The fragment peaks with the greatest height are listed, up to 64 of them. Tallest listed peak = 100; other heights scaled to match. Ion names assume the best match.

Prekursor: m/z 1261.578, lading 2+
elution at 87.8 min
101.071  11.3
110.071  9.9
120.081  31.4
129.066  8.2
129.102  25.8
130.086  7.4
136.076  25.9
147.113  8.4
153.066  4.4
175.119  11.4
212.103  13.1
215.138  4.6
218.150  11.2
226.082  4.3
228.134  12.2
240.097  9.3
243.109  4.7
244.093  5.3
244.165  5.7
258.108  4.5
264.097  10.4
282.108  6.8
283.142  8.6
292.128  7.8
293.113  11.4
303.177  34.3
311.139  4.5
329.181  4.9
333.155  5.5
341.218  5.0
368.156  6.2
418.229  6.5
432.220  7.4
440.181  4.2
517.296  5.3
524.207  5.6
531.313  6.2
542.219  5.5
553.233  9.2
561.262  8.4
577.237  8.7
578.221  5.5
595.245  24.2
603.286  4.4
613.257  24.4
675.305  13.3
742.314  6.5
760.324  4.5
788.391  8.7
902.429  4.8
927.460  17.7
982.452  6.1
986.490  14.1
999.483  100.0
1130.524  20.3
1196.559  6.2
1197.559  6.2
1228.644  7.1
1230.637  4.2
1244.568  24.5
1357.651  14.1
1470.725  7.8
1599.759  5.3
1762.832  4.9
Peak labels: none
Leading candidate: no reliable match
Neutral mass: 2521.141 Da

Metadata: The sample was prepared from Mus musculus. Enzyme used for proteolysis: trypsin. Mass spectrometer Q Exactive HF, fragmentation HCD.